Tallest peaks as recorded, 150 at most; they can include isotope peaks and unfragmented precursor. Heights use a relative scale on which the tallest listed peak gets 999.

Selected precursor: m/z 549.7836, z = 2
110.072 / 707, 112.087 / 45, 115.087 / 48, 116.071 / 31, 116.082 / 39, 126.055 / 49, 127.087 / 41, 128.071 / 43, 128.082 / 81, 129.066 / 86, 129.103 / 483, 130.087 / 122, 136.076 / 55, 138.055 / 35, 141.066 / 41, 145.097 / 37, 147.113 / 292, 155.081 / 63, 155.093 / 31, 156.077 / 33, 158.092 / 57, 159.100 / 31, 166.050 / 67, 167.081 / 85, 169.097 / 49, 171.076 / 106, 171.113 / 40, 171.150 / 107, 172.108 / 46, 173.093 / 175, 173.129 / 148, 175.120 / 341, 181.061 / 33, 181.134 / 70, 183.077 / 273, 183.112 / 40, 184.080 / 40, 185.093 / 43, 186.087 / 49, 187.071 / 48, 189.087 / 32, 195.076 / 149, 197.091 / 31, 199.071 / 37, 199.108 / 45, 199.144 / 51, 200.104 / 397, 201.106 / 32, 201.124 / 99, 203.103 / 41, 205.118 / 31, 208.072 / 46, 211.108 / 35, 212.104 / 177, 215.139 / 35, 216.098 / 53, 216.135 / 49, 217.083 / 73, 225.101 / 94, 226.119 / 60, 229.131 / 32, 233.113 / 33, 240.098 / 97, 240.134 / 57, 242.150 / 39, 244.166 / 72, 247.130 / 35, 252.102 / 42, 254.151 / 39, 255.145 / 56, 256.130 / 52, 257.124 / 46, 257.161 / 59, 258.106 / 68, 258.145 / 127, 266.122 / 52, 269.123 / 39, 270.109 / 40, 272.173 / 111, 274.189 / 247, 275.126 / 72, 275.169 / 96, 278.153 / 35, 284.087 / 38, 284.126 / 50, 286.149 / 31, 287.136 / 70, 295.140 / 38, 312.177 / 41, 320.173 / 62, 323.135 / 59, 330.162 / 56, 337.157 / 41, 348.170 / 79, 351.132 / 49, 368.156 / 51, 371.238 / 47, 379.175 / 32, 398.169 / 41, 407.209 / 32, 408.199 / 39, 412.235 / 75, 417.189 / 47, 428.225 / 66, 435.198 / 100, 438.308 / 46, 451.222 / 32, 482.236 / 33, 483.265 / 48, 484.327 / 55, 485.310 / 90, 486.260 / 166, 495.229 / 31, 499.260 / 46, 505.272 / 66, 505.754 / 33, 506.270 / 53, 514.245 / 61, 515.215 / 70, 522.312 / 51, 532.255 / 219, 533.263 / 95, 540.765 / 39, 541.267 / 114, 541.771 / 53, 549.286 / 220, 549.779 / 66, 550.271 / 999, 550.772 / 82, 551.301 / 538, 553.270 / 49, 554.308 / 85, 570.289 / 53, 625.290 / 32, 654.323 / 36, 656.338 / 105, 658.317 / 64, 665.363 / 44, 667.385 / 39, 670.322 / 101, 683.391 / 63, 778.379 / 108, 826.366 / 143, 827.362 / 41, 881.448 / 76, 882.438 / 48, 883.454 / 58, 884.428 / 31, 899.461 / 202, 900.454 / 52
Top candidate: AQSELAAH[+15.9949]QK 60%
Peak labels: Imm-H (110.072), y1-H2O (129.103), y1-NH3 (130.087), y1 (147.113), a2 (172.108), b2-NH3 (183.077), b2-NH3 iso1 (184.080), b2 (200.104), b2 iso1 (201.106), y2-H2O (257.161), y2-NH3 (258.145), b3-H2O (269.123), b3-NH3 (270.109), y2 (275.169), b3 (287.136), b4-H2O (398.169), y3 (428.225), y4-NH3 (482.236), y4 (499.260), y9-NH3++ (505.754), precursor-NH3++ (541.267), precursor-NH3++ iso1 (541.771), precursor++ (549.779), y5-NH3 (553.270), y5 (570.289), b7-NH3 (654.323), y6 (683.391), y8-H2O (881.448), y8-NH3 (882.438), y8 (899.461)

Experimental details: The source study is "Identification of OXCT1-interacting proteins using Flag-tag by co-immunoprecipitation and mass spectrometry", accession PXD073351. The sample was sourced from Homo sapiens. Sample details: strain: Huh7; material: cells; extract: Flag immunoprecipitate, in-gel trypsin digest. Protease: trypsin. Acquired on Q Exactive HF-X with HCD.